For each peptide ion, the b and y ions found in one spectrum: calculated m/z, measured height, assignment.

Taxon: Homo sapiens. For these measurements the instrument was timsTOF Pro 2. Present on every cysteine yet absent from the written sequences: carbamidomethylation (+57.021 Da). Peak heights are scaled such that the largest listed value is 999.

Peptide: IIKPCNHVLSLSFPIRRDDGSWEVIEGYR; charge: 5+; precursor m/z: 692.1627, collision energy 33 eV
227.18 | 863 <b(2)> / 395.20 | 169 <y(3)> / 432.23 | 779 <b(7)^2> / 433.22 | 965 <y(7)^2> / 524.25 | 169 <y(4)> / 637.33 | 711 <y(5)> / 655.80 | 830 <y(11)^2> / 726.40 | 491 <b(6)>
736.40 | 203 <y(6)> / 865.44 | 847 <y(7)> / 974.49 | 626 <y(16)^2> / 1048.02 | 169 <y(17)^2> / 1091.54 | 576 <y(18)^2> / 1131.61 | 457 <b(19)^2> / 1191.60 | 186 <y(20)^2> / 1195.57 | 999 <y(10)>

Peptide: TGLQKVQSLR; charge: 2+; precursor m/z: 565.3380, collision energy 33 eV
272.16 | 638 <b(3)> / 375.24 | 349 <y(3)> / 400.22 | 156 <b(4)> / 503.29 | 144 <y(4)> / 602.36 | 915 <y(5)> / 730.46 | 999 <y(6)> / 755.44 | 120 <b(7)> / 858.52 | 505 <y(7)>

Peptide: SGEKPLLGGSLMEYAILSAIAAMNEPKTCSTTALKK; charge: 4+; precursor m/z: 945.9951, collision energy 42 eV
388.29 | 116 <y(3)> / 391.72 | 999 <b(8)^2> / 402.20 | 252 <b(4)> / 454.75 | 358 <y(8)^2> / 520.29 | 452 <b(11)^2> / 585.81 | 116 <b(12)^2> / 612.34 | 126 <b(6)> / 650.33 | 673 <b(13)^2>
725.42 | 116 <b(7)> / 731.87 | 252 <b(14)^2> / 739.39 | 810 <y(13)^2> / 748.46 | 558 <y(7)> / 767.38 | 558 <b(15)^2> / 782.44 | 137 <b(8)> / 804.91 | 158 <y(14)^2> / 823.93 | 315 <b(16)^2>
839.46 | 137 <b(9)> / 840.43 | 558 <y(15)^2> / 875.94 | 515 <y(16)^2> / 908.49 | 105 <y(8)> / 923.98 | 231 <b(18)^2> / 926.49 | 231 <b(10)> / 932.49 | 389 <y(17)^2> / 968.01 | 400 <y(18)^2>
1011.52 | 242 <y(19)^2> / 1016.05 | 116 <b(20)^2> / 1039.58 | 505 <b(11)> / 1068.06 | 757 <y(20)^2> / 1124.61 | 379 <y(21)^2> / 1152.60 | 105 <b(23)^2> / 1160.12 | 452 <y(22)^2> / 1170.62 | 284 <b(12)>
1234.68 | 252 <y(11)> / 1241.66 | 326 <y(23)^2> / 1299.66 | 105 <b(13)> / 1306.18 | 315 <y(24)^2> / 1363.72 | 368 <y(12)> / 1371.70 | 105 <y(25)^2> / 1533.76 | 137 <b(15)>

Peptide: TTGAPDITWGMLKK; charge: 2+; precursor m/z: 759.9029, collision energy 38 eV
331.16 | 384 <b(4)> / 388.29 | 154 <y(3)> / 519.33 | 860 <y(4)> / 543.24 | 353 <b(6)> / 576.35 | 983 <y(5)> / 762.43 | 584 <y(6)> / 863.48 | 661 <y(7)> / 943.45 | 461 <b(9)>
976.56 | 307 <y(8)> / 1091.59 | 630 <y(9)> / 1188.64 | 999 <y(10)> / 1316.70 | 707 <y(12)>

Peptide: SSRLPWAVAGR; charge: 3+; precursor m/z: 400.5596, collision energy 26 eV
303.18 | 732 <y(3)> / 331.17 | 441 <b(3)> / 402.25 | 906 <y(4)> / 444.26 | 128 <b(4)> / 473.28 | 999 <y(5)> / 513.30 | 128 <y(9)^2> / 541.31 | 302 <b(5)> / 556.82 | 151 <y(10)^2>
659.36 | 325 <y(6)> / 727.39 | 755 <b(6)> / 798.43 | 604 <b(7)>

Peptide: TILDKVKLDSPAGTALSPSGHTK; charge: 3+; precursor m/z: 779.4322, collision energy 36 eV
215.14 | 983 <b(2)> / 385.22 | 460 <y(3)> / 442.24 | 650 <y(4)> / 443.25 | 476 <b(4)> / 456.30 | 745 <b(8)^2> / 499.77 | 428 <y(10)^2> / 513.81 | 745 <b(9)^2> / 529.27 | 619 <y(5)>
571.34 | 159 <b(5)> / 605.86 | 650 <b(11)^2> / 612.32 | 999 <y(13)^2> / 626.33 | 428 <y(6)> / 641.37 | 539 <b(12)^2> / 655.84 | 491 <y(14)^2> / 669.89 | 190 <b(13)^2> / 670.41 | 428 <b(6)>
713.35 | 444 <y(15)^2> / 713.36 | 714 <y(7)> / 755.93 | 428 <b(15)^2> / 826.44 | 999 <y(8)> / 855.99 | 380 <b(17)^2> / 897.48 | 745 <y(9)> / 947.52 | 190 <y(19)^2> / 948.03 | 809 <b(19)^2>
998.53 | 634 <y(10)> / 1005.04 | 444 <y(20)^2> / 1026.62 | 333 <b(9)> / 1055.55 | 174 <y(11)> / 1061.58 | 714 <y(21)^2> / 1113.65 | 634 <b(10)> / 1126.59 | 523 <y(12)> / 1223.64 | 729 <y(13)>
1425.70 | 174 <y(15)>

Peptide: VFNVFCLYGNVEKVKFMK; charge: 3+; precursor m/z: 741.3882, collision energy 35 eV
247.14 | 192 <b(2)> / 278.15 | 168 <y(2)> / 361.19 | 543 <b(3)> / 425.22 | 88 <y(3)> / 460.26 | 200 <b(4)> / 590.33 | 80 <y(10)^2> / 607.32 | 272 <b(5)> / 652.39 | 80 <y(5)>
671.86 | 336 <y(11)^2> / 728.41 | 248 <y(12)^2> / 780.48 | 176 <y(6)> / 808.42 | 935 <y(13)^2> / 835.42 | 999 <b(14)^2> / 881.95 | 647 <y(14)^2> / 909.52 | 160 <y(7)> / 931.49 | 408 <y(15)^2>
988.51 | 368 <y(16)^2> / 1008.59 | 160 <y(8)> / 1038.53 | 408 <b(17)^2> / 1043.50 | 80 <b(8)> / 1062.04 | 400 <y(17)^2> / 1179.66 | 200 <y(10)> / 1455.80 | 96 <y(12)>

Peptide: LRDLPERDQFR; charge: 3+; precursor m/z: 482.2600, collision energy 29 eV
322.19 | 376 <y(2)> / 361.19 | 78 <y(5)^2> / 385.22 | 361 <b(3)> / 440.75 | 340 <b(7)^2> / 450.25 | 411 <y(3)> / 474.24 | 156 <y(7)^2> / 498.27 | 559 <b(8)^2> / 498.30 | 383 <b(4)>
530.78 | 786 <y(8)^2> / 562.30 | 177 <b(9)^2> / 565.27 | 177 <y(4)> / 588.29 | 999 <y(9)^2> / 635.83 | 241 <b(10)^2> / 724.40 | 163 <b(6)>